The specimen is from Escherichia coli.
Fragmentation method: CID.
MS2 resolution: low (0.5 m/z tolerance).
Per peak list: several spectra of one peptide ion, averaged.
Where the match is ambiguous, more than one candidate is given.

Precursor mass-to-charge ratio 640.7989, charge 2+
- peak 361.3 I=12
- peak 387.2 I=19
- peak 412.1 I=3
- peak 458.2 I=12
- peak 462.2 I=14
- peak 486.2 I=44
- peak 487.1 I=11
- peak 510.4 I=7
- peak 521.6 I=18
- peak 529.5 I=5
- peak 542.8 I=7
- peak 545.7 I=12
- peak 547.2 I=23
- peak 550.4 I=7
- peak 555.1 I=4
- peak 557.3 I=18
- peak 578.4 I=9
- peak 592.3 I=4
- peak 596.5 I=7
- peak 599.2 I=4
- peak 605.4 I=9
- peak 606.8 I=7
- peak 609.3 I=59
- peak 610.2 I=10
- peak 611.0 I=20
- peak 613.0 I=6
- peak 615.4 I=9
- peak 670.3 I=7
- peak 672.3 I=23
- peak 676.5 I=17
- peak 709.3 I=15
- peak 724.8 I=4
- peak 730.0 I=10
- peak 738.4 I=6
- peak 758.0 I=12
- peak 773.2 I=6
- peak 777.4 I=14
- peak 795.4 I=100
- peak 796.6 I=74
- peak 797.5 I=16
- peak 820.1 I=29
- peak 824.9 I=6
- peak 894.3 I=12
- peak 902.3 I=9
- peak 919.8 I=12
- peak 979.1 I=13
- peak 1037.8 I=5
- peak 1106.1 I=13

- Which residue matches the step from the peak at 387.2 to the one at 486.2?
  Observed difference: 99.0. Matching residue: valine (V). Residue mass: 99.1.

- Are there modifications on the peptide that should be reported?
  Yes. What should be reported: cyclisation to pyroglutamate on Q1.

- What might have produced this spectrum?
  Q[-17.0265]QFVGEFTGER (prob. 99%)

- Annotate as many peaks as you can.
  361.3 y3; 462.2 y4; 609.3 y5; 738.4 y6; 795.4 y7; 894.3 y8; 387.2 b3; 486.2 b4; 672.3 b6; 592.3 y5-NH3; 777.4 y7-H2O; 458.2 a4; 487.1 b4 iso1; 610.2 y5 iso1